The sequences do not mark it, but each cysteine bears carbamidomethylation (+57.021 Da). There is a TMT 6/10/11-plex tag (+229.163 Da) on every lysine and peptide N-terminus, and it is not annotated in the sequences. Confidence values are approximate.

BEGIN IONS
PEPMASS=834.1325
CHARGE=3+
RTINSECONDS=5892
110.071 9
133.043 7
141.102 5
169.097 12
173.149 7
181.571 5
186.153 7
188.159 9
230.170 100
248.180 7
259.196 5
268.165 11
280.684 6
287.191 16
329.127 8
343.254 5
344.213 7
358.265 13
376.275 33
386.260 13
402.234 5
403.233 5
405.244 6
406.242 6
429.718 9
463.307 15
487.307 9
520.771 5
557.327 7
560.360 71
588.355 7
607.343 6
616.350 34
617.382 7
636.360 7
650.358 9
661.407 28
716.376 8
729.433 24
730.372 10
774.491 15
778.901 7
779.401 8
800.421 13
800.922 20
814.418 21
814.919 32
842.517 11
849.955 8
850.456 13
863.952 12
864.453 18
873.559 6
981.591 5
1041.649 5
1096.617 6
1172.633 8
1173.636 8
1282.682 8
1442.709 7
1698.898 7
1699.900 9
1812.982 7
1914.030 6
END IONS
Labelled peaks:
m/z 133.043: imm C(cam)
m/z 141.102: int. PA-CO
m/z 169.097: int. PA
m/z 230.170: whole tag
m/z 259.196: a1
m/z 268.165: int. PAV
m/z 280.684: y3(2+)
m/z 287.191: b1
m/z 329.127: int. CPA
m/z 358.265: a2
m/z 376.275: y1
m/z 386.260: b2
m/z 463.307: y2
m/z 487.307: b3
m/z 557.327: b8(2+)
m/z 560.360: y3
m/z 588.355: a4
m/z 616.350: b4
m/z 650.358: b10(2+)
m/z 661.407: y4
m/z 729.433: b5
m/z 730.372: b11(2+)
m/z 774.491: y5
m/z 778.901: b12(2+)
m/z 779.401: b12(2+) 13C
m/z 814.418: b13(2+)
m/z 814.919: b13(2+) 13C
m/z 842.517: b6
m/z 863.952: b14(2+)
m/z 864.453: b14(2+) 13C
m/z 873.559: y6
m/z 981.591: b7-NH3
m/z 1041.649: y8
m/z 1096.617: b8-NH3
m/z 1282.682: b10-NH3
m/z 1442.709: b11-NH3
Candidate: GVTEILRDGECPAVITPSK
Reliability: almost certain
Mods: only the fixed ones
Chemical formula: C103[13C]8H188N26[15N]2O34S
Precursor error: -0.6 ppm
Matched intensity: 74%
Bonds covered: 16 of 18
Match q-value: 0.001
Species: Mus musculus
Measured neutral mass: 2499.376 Da

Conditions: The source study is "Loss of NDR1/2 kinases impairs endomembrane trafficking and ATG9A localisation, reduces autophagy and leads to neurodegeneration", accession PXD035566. In terms of species, the sample is from Mus musculus. Sample conditions: strain: C57BL/6J background; material: hippocampus; time: postnatal day 20; extract: total proteome (phospho-enrichment flow-through), high-pH reversed-phase fraction; tmt mix: 5 control and 5 Ndr1/2 double knockout hippocampi; fraction: high-pH fraction 4. Proteolysis was carried out with trypsin. Fragmentation: HCD; instrument: Orbitrap Eclipse.